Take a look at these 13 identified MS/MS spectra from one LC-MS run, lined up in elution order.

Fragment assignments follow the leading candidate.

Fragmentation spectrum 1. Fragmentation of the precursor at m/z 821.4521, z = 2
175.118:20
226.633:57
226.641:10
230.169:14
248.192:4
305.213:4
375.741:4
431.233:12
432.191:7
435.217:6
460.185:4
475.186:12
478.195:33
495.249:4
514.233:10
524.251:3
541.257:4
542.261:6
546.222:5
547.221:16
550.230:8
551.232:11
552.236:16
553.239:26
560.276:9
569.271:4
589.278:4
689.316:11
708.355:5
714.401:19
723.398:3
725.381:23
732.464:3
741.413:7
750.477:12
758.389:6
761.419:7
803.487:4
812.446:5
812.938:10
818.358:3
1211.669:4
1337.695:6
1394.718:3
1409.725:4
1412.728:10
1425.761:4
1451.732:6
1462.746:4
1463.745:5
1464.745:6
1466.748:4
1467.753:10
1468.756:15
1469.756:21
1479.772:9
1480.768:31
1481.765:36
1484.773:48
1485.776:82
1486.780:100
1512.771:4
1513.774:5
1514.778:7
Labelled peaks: y1 (175.12), y3 (431.23), y5 (689.32), parent-NH3²⁺ (812.94), y4 (560.28), y4-H2O (542.26), parent-H2O²⁺ (812.45), b5 (1211.67), intact tag (305.21), y6 (818.36)
What it could be:
- (tmtpro)-SK(tmtpro)EEEQQR [probable]
Mods: a TMTpro tag on the N-terminus and a TMTpro tag on K2
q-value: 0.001
Residues whose order the peaks leave open: S1-K2

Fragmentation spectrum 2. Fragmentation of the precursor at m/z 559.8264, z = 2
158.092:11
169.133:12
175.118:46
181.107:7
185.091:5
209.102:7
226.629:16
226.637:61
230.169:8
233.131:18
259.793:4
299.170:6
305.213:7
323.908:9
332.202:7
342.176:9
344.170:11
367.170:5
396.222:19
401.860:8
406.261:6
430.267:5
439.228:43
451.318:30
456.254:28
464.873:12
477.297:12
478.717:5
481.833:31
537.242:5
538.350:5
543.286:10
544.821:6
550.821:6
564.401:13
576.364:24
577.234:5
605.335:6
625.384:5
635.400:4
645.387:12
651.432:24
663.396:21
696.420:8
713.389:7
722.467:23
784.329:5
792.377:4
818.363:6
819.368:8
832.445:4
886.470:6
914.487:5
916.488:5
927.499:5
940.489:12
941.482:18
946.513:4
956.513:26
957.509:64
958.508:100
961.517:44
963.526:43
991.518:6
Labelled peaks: y1 (175.12), y4-NH3 (439.23), y4 (456.25), b3 (576.36), b4 (663.40), b2 (477.30), b4-H2O (645.39), y1-NH3 (158.09), y5 (543.29), y3-NH3 (342.18), y7 (713.39), intact tag (305.21), b1 (406.26), parent-H2O²⁺ (550.82), a4 (635.40)
What it could be:
- (tmtpro)-TAVSPPSR [confident]
Mods: a TMTpro tag on the N-terminus
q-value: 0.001
Protein: Myosin XVIIIb (Myo18b, E9PV66)
Residues whose order the peaks leave open: P5-S7

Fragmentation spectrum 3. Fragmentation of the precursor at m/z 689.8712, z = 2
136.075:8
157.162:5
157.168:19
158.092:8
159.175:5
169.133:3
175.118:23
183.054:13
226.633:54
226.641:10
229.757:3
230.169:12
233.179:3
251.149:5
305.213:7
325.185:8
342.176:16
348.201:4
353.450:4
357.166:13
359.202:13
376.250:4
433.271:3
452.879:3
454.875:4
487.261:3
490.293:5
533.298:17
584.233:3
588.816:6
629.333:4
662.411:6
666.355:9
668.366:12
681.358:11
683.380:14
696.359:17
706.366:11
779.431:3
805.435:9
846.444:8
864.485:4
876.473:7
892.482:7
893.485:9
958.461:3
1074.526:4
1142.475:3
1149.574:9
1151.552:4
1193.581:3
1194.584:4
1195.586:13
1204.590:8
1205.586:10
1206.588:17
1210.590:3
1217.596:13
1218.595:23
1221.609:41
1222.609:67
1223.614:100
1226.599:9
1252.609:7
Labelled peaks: y1 (175.12), b3 (696.36), b2 (533.30), y3-NH3 (342.18), y6 (683.38), y3 (359.20), a3 (668.37), parent-NH3²⁺ (681.36), y6-NH3 (666.36), internal PVQ (325.19), y7 (846.44), Imm-Y (136.08), y1-NH3 (158.09), b5 (892.48), intact tag (305.21), a5 (864.49), y4 (487.26)
What it could be:
- (tmtpro)-NNYPVQPSR [probable]
Mods: a TMTpro tag on the N-terminus
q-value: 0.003
Protein: Microtubule-associated protein (Map4, A0A0G2JFH2)
Residues whose order the peaks leave open: N1-N2, P4-V5, P7-S8

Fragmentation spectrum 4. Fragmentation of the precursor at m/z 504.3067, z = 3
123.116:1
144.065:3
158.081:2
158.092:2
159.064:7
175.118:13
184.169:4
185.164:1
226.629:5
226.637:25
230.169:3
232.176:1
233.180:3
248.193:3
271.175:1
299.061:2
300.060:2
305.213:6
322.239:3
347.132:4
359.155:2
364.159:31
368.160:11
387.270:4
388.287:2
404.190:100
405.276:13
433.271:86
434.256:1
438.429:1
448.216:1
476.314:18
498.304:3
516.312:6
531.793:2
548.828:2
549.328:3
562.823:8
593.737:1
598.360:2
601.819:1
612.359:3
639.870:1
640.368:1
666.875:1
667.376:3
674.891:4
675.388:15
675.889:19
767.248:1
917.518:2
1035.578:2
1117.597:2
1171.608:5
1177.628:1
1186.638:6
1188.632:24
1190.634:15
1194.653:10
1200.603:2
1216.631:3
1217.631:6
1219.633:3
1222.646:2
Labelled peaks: y1 (175.12), b4²⁺ (562.82), y4 (516.31), intact tag (305.21), y3 (387.27), b3²⁺ (498.30), b5²⁺ (612.36), y1-NH3 (158.09), b1 (434.26), y2-NH3 (271.18)
What it could be:
- (tmtpro)-EK(tmtpro)EEVIR [probable]
Mods: a TMTpro tag on the N-terminus and a TMTpro tag on K2
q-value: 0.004
Protein: Titin (Ttn, A2ASS6)
Residues whose order the peaks leave open: K2-E3

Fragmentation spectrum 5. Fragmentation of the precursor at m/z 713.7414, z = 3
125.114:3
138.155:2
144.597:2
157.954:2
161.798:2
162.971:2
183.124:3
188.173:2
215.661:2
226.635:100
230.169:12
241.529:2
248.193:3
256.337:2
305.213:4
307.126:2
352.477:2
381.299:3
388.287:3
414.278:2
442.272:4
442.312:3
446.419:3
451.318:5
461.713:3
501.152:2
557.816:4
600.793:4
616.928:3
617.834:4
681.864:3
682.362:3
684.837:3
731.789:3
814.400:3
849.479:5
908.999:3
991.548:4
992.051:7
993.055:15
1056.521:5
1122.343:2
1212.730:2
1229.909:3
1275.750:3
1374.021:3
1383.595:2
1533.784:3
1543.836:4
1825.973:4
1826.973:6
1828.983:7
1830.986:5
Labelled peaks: y1 (451.32), y10²⁺ (849.48), b7 (1056.52), intact tag (305.21), b1 (442.27), b5 (814.40), y2²⁺ (442.31), y5 (1212.73), a1 (414.28)
What it could be:
- (tmtpro)-HGEEGIEAEK(tmtpro)K(tmtpro) [probable]
Mods: a TMTpro tag on the N-terminus, a TMTpro tag on K10 and a TMTpro tag on K11
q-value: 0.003
Protein: Damage-control phosphatase ARMT1 (Armt1, A6H630)
Residues whose order the peaks leave open: G2-G5, A8-E9

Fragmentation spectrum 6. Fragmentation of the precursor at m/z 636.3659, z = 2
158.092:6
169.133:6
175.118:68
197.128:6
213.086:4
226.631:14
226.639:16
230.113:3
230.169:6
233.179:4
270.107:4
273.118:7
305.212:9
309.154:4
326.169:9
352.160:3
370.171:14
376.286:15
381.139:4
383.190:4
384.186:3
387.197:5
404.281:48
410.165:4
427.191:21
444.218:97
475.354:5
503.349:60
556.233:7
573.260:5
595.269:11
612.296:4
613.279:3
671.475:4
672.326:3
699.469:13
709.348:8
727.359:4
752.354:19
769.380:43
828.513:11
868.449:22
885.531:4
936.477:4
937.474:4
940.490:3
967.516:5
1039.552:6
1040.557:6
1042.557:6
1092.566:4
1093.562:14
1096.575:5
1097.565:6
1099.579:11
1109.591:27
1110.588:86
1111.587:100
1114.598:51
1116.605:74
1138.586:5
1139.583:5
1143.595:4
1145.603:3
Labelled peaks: y4 (444.22), y1 (175.12), b2 (503.35), b1 (404.28), y7 (769.38), y8 (868.45), y4-NH3 (427.19), y7-NH3 (752.35), a1 (376.29), y3-NH3 (370.17), b4 (699.47), b5 (828.51), internal PVEGPD (595.27), intact tag (305.21), internal PVE (326.17), y5-NH3 (556.23), y2-NH3 (273.12), y1-NH3 (158.09), internal VP-CO (169.13), internal VP (197.13), y5 (573.26), y3 (387.20), a2 (475.35), internal GPD (270.11), internal PVEG (383.19), internal PD (213.09), a4 (671.48), b6 (885.53), y6 (672.33)
What it could be:
- (tmtpro)-VVPVEGPDR [confident]
Mods: a TMTpro tag on the N-terminus
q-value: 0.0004
Residues whose order the peaks leave open: P7-D8

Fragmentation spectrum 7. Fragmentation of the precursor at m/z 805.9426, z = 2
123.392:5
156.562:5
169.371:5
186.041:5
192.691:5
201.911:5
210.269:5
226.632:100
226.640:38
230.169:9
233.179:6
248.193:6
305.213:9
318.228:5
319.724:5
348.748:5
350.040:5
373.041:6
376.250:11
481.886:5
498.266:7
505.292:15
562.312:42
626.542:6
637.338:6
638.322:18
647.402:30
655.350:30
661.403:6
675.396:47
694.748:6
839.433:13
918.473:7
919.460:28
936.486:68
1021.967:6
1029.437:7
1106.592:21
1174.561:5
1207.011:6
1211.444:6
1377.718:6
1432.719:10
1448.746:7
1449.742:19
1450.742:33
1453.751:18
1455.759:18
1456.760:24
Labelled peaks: y10 (936.49), b4 (675.40), b3 (562.31), y7 (655.35), a4 (647.40), y10-NH3 (919.46), y12 (1106.59), y7-NH3 (638.32), b2 (505.29), y9 (839.43), b1 (376.25), intact tag (305.21), y10-H2O (918.47), y7-H2O (637.34)
What it could be:
- (tmtpro)-AEGIPPSPPGAGTR [probable]
Mods: a TMTpro tag on the N-terminus
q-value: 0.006
Protein: Obscurin (Obscn, A2AAJ9)
Residues whose order the peaks leave open: P6-S7, P8-R14

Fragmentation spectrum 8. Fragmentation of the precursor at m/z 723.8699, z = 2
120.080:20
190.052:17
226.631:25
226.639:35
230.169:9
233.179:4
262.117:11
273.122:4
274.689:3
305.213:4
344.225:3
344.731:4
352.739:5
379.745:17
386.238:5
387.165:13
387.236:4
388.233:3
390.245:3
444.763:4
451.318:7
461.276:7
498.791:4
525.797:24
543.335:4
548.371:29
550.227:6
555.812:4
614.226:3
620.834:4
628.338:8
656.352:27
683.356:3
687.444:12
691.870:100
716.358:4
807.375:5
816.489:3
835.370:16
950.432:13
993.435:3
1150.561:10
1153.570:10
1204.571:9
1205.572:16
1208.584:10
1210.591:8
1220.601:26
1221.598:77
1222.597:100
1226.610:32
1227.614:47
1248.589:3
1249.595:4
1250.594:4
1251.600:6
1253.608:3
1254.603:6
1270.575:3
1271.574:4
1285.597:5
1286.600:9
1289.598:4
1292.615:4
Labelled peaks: parent-CH4SO²⁺ (691.87), y2 (548.37), Imm-F (120.08), b1 (190.05), b6-CH4SO (835.37), b3-CH4SO (387.17), y3-NH3 (687.44), y1 (451.32), b4-CH4SO (550.23), b2-CH4SO (273.12), y6²⁺ (555.81), y7-NH3²⁺ (620.83), intact tag (305.21), y5²⁺ (498.79), y4-NH3 (816.49), b4 (614.23)
What it could be:
- (ac)-M(ox)FNYERPK(tmtpro) [probable]
Mods: acetylation on the N-terminus, oxidation on M1 and a TMTpro tag on K8
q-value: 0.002
Protein: Myotilin (Myot, Q9JIF9)
Residues whose order the peaks leave open: E5-R6

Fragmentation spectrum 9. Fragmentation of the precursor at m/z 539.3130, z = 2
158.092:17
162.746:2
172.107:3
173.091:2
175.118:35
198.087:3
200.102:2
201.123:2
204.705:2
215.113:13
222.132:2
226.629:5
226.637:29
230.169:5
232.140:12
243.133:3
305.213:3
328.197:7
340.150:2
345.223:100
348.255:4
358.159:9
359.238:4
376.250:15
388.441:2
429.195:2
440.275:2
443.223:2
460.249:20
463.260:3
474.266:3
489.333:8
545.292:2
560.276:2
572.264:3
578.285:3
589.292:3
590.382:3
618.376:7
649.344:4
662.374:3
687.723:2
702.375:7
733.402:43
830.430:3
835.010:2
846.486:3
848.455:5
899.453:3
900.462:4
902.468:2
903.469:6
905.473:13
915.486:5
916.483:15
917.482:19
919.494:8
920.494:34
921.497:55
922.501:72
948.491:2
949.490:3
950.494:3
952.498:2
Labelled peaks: y3 (345.22), b4 (733.40), y1 (175.12), y4 (460.25), y1-NH3 (158.09), b1 (376.25), y2-NH3 (215.11), y2 (232.14), internal LED (358.16), b2 (489.33), y3-NH3 (328.20), b3 (618.38), y6 (702.38), a1 (348.26), y5 (589.29), b5 (846.49), internal LE (243.13), intact tag (305.21), a3 (590.38), y5-NH3 (572.26), internal LED-H2O (340.15), y4-NH3 (443.22)
What it could be:
- (tmtpro)-ALEDLGR [confident]
Mods: a TMTpro tag on the N-terminus
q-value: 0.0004
Protein: Long-chain-fatty-acid--CoA ligase 1 (Acsl1, P41216)
Residues whose order the peaks leave open: none

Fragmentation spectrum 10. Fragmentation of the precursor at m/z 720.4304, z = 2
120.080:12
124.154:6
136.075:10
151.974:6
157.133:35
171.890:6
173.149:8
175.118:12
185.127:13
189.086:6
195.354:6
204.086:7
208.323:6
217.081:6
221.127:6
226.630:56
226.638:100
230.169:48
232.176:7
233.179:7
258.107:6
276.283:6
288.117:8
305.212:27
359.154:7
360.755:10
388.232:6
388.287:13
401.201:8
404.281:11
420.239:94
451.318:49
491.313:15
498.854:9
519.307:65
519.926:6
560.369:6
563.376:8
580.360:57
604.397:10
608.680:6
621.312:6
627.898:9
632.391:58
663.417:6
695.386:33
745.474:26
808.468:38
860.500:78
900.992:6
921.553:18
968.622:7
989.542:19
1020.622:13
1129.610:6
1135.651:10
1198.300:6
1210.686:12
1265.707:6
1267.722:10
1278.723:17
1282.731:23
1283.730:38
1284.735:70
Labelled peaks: b1 (420.24), b5 (860.50), b2 (519.31), b3 (632.39), y2 (580.36), y1 (451.32), y4 (808.47), y3 (695.39), intact tag (305.21), b4 (745.47), b6 (989.54), y5 (921.55), a2 (491.31), y6 (1020.62), a3 (604.40)
What it could be:
- (tmtpro)-DVILDEK(tmtpro) [confident]
Mods: a TMTpro tag on the N-terminus and a TMTpro tag on K7
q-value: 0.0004
Protein: Myoferlin (Myof, Q69ZN7)
Residues whose order the peaks leave open: none

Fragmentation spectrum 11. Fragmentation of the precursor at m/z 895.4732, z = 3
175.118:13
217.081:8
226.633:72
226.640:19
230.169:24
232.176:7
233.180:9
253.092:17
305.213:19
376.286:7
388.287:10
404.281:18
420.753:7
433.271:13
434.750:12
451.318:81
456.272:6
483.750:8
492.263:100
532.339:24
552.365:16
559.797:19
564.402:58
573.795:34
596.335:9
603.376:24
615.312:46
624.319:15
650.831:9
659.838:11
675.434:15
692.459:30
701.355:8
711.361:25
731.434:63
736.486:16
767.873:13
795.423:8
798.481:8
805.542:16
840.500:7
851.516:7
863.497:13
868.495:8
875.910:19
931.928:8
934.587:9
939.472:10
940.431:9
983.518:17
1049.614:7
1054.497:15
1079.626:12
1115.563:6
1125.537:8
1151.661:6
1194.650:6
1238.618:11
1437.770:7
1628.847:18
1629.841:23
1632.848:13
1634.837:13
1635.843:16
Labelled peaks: b6²⁺ (492.26), y1 (451.32), b4 (731.43), y2 (564.40), b8-H2O²⁺ (615.31), b7²⁺ (573.80), y3 (692.46), b3 (603.38), b2 (532.34), b13²⁺ (875.91), intact tag (305.21), b1 (404.28), b6 (983.52), internal HD (253.09), y4 (805.54), b8²⁺ (624.32), y3-NH3 (675.43), b11²⁺ (767.87), b5²⁺ (434.75), b9²⁺ (659.84), y5 (934.59), b14²⁺ (940.43), b9-H2O²⁺ (650.83), b5 (868.50), b6-NH3²⁺ (483.75), b10-H2O²⁺ (701.36), internal TD (217.08), a5 (840.50), y10 (1437.77), y6 (1049.61), a1 (376.29)
What it could be:
- (tmtpro)-VQAQHDYTATDTDELQLK(tmtpro) [confident]
Mods: a TMTpro tag on the N-terminus and a TMTpro tag on K18
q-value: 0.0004
Protein: Myc box-dependent-interacting protein 1 (Bin1, O08539)
Residues whose order the peaks leave open: T10-D11

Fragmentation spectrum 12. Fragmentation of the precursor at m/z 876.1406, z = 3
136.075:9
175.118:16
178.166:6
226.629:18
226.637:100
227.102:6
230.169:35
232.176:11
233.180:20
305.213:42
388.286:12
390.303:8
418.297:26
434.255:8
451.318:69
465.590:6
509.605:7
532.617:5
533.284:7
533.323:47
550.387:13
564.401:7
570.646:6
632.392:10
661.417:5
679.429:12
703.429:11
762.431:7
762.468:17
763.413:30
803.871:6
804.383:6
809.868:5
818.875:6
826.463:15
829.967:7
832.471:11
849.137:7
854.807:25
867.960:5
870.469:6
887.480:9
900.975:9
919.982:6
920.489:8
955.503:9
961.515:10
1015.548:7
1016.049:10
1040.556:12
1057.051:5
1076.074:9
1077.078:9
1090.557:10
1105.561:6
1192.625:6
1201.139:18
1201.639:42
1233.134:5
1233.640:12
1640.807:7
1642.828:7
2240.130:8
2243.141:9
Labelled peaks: y1 (451.32), b2 (533.32), intact tag (305.21), b1 (418.30), parent-CH4SO³⁺ (854.81), y4-CH4SO (762.47), y4 (826.46), y2 (550.39), y3 (679.43), y6-CH4SO (1040.56), b4 (703.43), b5 (832.47), b7 (1090.56), b6 (961.52), b3 (632.39), Imm-Y (136.08), b10²⁺ (900.98), a1 (390.30), parent-NH3³⁺ (870.47), y3-H2O (661.42)
What it could be:
- (tmtpro)-IDVAEEEK(tmtpro)YDM(ox)EVK(tmtpro) [confident]
Mods: a TMTpro tag on the N-terminus, a TMTpro tag on K8, oxidation on M11 and a TMTpro tag on K14
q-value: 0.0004
Protein: Troponin I, fast skeletal muscle (Tnni2, P13412)
Residues whose order the peaks leave open: K8-D10

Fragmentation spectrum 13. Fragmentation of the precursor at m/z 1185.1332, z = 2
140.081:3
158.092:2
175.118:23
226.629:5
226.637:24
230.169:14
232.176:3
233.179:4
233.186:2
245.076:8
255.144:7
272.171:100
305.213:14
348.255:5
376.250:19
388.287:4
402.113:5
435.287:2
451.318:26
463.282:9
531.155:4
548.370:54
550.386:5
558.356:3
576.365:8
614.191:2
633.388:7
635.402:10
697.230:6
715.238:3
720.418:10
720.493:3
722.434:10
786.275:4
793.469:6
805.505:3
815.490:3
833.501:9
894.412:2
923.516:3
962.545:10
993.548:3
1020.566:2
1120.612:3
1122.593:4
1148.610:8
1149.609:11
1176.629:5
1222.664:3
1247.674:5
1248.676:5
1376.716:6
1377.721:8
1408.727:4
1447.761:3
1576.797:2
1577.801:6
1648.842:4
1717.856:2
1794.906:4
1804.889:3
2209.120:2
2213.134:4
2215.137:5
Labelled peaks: y2 (548.37), y1 (451.32), b1 (376.25), intact tag (305.21), b9 13C (1149.61), b7 (962.55), y3 (635.40), y4 (722.43), b5 (720.42), b2 (463.28), b6 (833.50), b9 (1148.61), b3 (576.37), b11 13C (1377.72), b4 (633.39), b11 (1376.72), y5 (793.47), b10 13C (1248.68), parent-NH3²⁺ (1176.63), b10 (1247.67), a1 (348.26), y8 (1122.59), b12 (1447.76), b6-H2O (815.49), y7 (993.55), a9 (1120.61), b3-H2O (558.36), a6 (805.51), b13 (1576.80), a2 (435.29)
What it could be:
- (tmtpro)-ASLGSLEGEVEAEASSPK(tmtpro) [confident]
Mods: a TMTpro tag on the N-terminus and a TMTpro tag on K18
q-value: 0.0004
Protein: AHNAK nucleoprotein (Ahnak, E9Q616)
Residues whose order the peaks leave open: G8-E9

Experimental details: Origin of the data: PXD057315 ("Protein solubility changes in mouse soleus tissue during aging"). The sample analysed here came from Mus musculus. Conditions of this sample: run type: fraction series; material: soleus muscle; fraction: 54. Digestion protease: trypsin. Instrument: Orbitrap Exploris 480 (fragmentation by HCD).